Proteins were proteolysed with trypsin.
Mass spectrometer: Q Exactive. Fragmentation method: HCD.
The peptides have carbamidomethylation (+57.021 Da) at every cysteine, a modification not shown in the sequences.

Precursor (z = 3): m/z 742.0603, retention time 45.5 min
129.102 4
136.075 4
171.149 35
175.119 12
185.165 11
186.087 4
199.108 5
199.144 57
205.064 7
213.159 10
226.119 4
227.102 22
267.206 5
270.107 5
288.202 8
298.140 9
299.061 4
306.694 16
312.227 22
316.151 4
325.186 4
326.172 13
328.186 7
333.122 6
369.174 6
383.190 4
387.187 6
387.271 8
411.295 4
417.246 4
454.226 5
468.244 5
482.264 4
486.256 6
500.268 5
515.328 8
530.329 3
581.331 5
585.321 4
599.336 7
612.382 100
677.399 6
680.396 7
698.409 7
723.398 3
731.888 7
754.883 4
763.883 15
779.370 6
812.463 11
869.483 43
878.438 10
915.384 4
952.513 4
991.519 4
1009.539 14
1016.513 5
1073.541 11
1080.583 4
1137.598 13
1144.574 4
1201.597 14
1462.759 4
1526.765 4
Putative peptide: VVIVDTAPEVGAGM[Oxidation]GAEPGAVIR (99%)
PTMs: oxidation on M14 | Elemental formula: C96H162N26O32S | Share of listed intensity explained: 84% | Bonds covered: 15 of 22 | Observed mass: 2223.159 Da | Order not shown by the fragments: D5-A7, P8-V10, A16-E17, G19-A20
Peak identities:
- y6, 612.38
- b2, 199.14
- y9, 869.48
- a2, 171.15
- b3, 312.23
- PE internal, 227.10
- y6^2, 306.69
- y16^2, 763.88
- y13, 1201.60
- y11-CH4SO, 1009.54
- y13-CH4SO, 1137.60
- PEV internal, 326.17
- y1, 175.12
- y8, 812.46
- y11, 1073.54
- VI-CO internal, 185.17
- VI internal, 213.16
- APE internal, 298.14
- y5, 515.33
- y3, 387.27
- y2, 288.20
- b7, 698.41
- IVD internal, 328.19
- y16-CH4SO^2, 731.89
- b7-H2O, 680.40
- GM[Oxidation] internal, 205.06
- GAGM[Oxidation] internal, 333.12
- VDTA internal, 387.19
- PE-CO internal, 199.11
- y10, 1016.51
- PEVGA internal, 454.23
- PGAV internal, 325.19
- y16-H2O^2, 754.88
- y16-CH4SO, 1462.76
- PEVG internal, 383.19
- y10-CH4SO, 952.51
- b11, 1080.58
- PGA internal, 226.12
- y16, 1526.77
- y12, 1144.57
- b4, 411.30
- VDT internal, 316.15
- GAG internal, 186.09